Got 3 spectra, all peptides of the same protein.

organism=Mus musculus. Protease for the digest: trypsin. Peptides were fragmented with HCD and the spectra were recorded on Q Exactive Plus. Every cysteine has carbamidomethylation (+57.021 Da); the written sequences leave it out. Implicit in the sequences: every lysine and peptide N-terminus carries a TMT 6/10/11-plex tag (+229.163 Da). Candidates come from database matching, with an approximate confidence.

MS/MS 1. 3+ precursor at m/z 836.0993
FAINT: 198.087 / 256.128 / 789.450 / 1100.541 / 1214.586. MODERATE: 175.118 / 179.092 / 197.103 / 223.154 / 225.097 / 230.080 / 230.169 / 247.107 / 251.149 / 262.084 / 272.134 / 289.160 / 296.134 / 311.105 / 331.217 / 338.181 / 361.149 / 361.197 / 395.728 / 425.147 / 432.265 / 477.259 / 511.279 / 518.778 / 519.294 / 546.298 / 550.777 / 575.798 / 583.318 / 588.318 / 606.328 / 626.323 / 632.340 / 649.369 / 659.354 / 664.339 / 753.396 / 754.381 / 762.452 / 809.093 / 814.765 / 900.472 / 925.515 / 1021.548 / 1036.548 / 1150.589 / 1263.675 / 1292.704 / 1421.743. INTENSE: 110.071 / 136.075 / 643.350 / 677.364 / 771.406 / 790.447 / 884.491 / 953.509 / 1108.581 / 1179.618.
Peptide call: TTSSAIYM(ox)NLASHIQPGTVNR
Match confidence: confident, 99%
Next best: -
Fragment annotation:
m/z 110.071: imm H
m/z 136.075: imm Y
m/z 175.118: y(1)
m/z 197.103: internal SH-CO
m/z 223.154: internal HI-CO
m/z 225.097: internal SH
m/z 230.169: whole tag
m/z 251.149: internal HI
m/z 256.128: internal PGT
m/z 262.084: internal M(ox)N
m/z 272.134: y(2)-NH3
m/z 289.160: y(2)
m/z 296.134: internal ASH
m/z 311.105: internal YM(ox)
m/z 331.217: b(1)
m/z 338.181: internal SHI
m/z 425.147: internal YM(ox)N
m/z 432.265: b(2)
m/z 511.279: y(9)++
m/z 519.294: b(3)
m/z 546.298: y(5)
m/z 588.318: b(4)-H2O
m/z 606.328: b(4)
m/z 626.323: y(6)-NH3
m/z 643.350: y(6)
m/z 649.369: a(5)
m/z 659.354: b(5)-H2O
m/z 677.364: b(5)
m/z 753.396: y(7)-H2O
m/z 754.381: y(7)-NH3
m/z 762.452: a(6)
m/z 771.406: y(7)
m/z 790.447: b(6)
m/z 814.765: precursor-CH4SO+++
m/z 884.491: y(8)
m/z 925.515: a(7)
m/z 953.509: b(7)
m/z 1021.548: y(9)
m/z 1036.548: b(8)-CH4SO
m/z 1100.541: b(8)
m/z 1108.581: y(10)
m/z 1150.589: b(9)-CH4SO
m/z 1179.618: y(11)
m/z 1214.586: b(9)
m/z 1263.675: b(10)-CH4SO
m/z 1292.704: y(12)
m/z 1421.743: b(12)-CH4SO

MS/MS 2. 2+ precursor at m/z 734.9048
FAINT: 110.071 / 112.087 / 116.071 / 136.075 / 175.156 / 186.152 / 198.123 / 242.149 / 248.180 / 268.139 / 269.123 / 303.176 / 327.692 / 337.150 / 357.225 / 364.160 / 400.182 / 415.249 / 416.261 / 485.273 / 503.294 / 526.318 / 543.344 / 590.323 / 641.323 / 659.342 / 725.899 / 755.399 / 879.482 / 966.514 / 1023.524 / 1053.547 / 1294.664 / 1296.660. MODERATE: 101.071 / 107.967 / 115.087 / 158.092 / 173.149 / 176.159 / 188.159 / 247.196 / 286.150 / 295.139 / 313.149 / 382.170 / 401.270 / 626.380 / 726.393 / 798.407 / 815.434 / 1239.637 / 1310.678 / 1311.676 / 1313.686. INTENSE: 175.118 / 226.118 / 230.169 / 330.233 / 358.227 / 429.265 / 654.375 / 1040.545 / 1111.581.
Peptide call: QAPQPQSSLQR
Match confidence: confident, 99%
Next best: -
Fragment annotation:
m/z 101.071: imm Q
m/z 112.087: imm R-NH3
m/z 158.092: y(1)-NH3
m/z 175.118: y(1)
m/z 198.123: internal PQ-CO
m/z 226.118: internal PQ
m/z 230.169: whole tag
m/z 242.149: internal LQ
m/z 286.150: y(2)-NH3
m/z 295.139: internal PQS-H2O
m/z 303.176: y(2)
m/z 313.149: internal PQS
m/z 330.233: a(1)
m/z 358.227: b(1)
m/z 400.182: internal PQSS
m/z 401.270: a(2)
m/z 416.261: y(3)
m/z 429.265: b(2)
m/z 503.294: y(4)
m/z 526.318: b(3)
m/z 590.323: y(5)
m/z 626.380: a(4)
m/z 641.323: internal PQSSLQ
m/z 654.375: b(4)
m/z 725.899: precursor-H2O++
m/z 726.393: precursor-NH3++
m/z 798.407: y(7)-NH3
m/z 815.434: y(7)
m/z 879.482: b(6)
m/z 966.514: b(7)
m/z 1023.524: y(9)-NH3
m/z 1040.545: y(9)
m/z 1053.547: b(8)
m/z 1111.581: y(10)

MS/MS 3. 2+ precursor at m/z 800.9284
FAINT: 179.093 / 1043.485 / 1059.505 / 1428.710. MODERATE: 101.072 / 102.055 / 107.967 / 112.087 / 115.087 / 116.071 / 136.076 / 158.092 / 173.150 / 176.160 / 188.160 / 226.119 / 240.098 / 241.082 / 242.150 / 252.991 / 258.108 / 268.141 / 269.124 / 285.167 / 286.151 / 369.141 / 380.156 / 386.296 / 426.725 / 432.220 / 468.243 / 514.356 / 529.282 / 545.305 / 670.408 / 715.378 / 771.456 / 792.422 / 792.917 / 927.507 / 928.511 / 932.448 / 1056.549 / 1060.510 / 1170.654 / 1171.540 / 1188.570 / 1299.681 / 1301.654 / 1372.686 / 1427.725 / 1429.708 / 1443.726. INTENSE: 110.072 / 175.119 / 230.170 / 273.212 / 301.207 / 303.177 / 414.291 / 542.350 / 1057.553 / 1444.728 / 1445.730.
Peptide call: ALQQEQEIEQR
Match confidence: confident, 99%
Next best: -
Fragment annotation:
m/z 101.072: imm Q
m/z 102.055: imm E
m/z 112.087: imm R-NH3
m/z 158.092: y(1)-NH3
m/z 175.119: y(1)
m/z 230.170: whole tag
m/z 240.098: internal QE-H2O
m/z 242.150: internal LQ
m/z 258.108: internal QE
m/z 273.212: a(1)
m/z 285.167: y(2)-H2O
m/z 286.151: y(2)-NH3
m/z 301.207: b(1)
m/z 303.177: y(2)
m/z 386.296: a(2)
m/z 414.291: b(2)
m/z 432.220: y(3)
m/z 514.356: a(3)
m/z 542.350: b(3)
m/z 545.305: y(4)
m/z 670.408: b(4)
m/z 792.422: precursor-NH3++
m/z 927.507: b(6)
m/z 1056.549: b(7)
m/z 1059.505: y(8)

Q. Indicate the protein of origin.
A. Transcriptional repressor p66-beta (Gatad2b, Q8VHR5).

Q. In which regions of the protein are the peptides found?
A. TTSSAIYMNLASHIQPGTVNR (312-332), ALQQEQEIEQR (469-479), QAPQPQSSLQR (511-521).

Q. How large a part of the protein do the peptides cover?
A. 7% (43 of 594 residues).